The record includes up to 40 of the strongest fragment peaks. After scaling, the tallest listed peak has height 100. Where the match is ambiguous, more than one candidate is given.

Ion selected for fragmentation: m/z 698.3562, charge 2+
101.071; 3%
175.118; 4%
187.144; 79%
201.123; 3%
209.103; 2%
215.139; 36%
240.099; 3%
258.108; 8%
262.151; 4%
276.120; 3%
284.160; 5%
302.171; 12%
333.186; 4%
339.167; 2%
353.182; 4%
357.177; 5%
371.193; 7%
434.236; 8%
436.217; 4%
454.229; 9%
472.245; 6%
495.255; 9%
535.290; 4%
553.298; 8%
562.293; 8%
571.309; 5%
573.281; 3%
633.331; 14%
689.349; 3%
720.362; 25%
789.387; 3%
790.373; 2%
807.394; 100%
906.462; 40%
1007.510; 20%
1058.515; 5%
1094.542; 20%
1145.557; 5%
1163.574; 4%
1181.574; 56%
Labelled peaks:
y1 175.118
y2 262.151
y3 333.186
y4 434.236
y5 562.293
y6 633.331
y7 720.362
y8 807.394
y9 906.462
y10 1007.510
y11 1094.542
y12 1181.574
b2 215.139
b3 302.171
y8-H2O 789.387
y8-NH3 790.373
y10-H2O^2+ 495.255
y12-H2O 1163.574
b3-H2O 284.160
b4-H2O 371.193
b5-H2O 472.245
b6-H2O 571.309
a2 187.144
precursor-H2O^2+ 689.349
LS internal 201.123
SST-H2O internal 258.108
SST internal 276.120
immonium Q 101.071
Best hit: TLSSTVSSAQTASR (very strong, 99%)
PTMs: none; Formula: C55H98N18O24; Theoretical neutral mass: 1394.7001 Da; Precursor error: -1.6 ppm; Order not fixed by the main ion series: T1-L2

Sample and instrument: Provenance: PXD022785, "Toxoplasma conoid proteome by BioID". The sample was prepared from Toxoplasma gondii RH. About 2 billion tachyzoites given 150 µM biotin for 24 h, lysed in RIPA, streptavidin magnetic bead enrichment, on-bead trypsin digestion, C18 desalting; nano-UPLC C18 30-min gradient, Q Exactive DDA top-20 HCD, positive mode. Conditions of this sample: strain: RH Δku80 TATi; material: tachyzoites; treatment: biotin; dose: 150 µM; time: 24 h; medium: ED1 medium in human foreskin fibroblasts; extract: streptavidin pulldown. Proteins were cut into peptides with trypsin. Data were collected on Q Exactive.